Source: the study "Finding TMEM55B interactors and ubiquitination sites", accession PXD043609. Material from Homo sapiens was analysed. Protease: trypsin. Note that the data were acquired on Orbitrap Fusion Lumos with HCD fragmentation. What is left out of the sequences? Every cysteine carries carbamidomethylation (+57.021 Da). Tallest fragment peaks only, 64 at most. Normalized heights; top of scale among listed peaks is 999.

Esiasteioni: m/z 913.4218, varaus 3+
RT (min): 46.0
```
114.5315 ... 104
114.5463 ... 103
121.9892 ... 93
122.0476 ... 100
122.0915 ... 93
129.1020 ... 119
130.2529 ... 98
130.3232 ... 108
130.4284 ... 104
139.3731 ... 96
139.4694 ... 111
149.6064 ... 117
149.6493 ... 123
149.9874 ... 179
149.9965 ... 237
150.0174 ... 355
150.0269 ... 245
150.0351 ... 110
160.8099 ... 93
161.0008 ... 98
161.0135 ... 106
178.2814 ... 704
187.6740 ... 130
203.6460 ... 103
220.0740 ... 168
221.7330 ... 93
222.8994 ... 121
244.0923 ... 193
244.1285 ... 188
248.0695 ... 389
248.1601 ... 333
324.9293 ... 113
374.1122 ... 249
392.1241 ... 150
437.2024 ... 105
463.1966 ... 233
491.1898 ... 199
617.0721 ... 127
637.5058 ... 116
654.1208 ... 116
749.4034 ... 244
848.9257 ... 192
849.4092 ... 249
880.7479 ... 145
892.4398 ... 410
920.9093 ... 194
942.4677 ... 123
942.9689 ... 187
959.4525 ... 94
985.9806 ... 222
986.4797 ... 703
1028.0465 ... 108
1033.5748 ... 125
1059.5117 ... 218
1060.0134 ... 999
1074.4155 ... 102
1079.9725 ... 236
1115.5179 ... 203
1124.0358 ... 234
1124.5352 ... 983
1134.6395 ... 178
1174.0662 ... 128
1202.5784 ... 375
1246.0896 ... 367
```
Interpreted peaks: y1-H2O 129.1020, a2 220.0740, int. SGV 244.1285, b2 248.0695, y2 248.1601, b4-H2O 374.1122, b4 392.1241, a5 463.1966, b5 491.1898, y7 749.4034, y17^2+ 848.9257, y18^2+ 892.4398, y19^2+ 942.9689, y20^2+ 986.4797, y10 1033.5748, y21^2+ 1060.0134, y22-H2O^2+ 1115.5179, y22^2+ 1124.5352, y11 1134.6395, y23^2+ 1174.0662, y24^2+ 1202.5784, y25^2+ 1246.0896
Putative peptide: SCSGVEFSTSGSSN[Deamidated]TDTGKVTGTLETK (0.80) / other (0.20)
Neutral mass: 2737.244 Da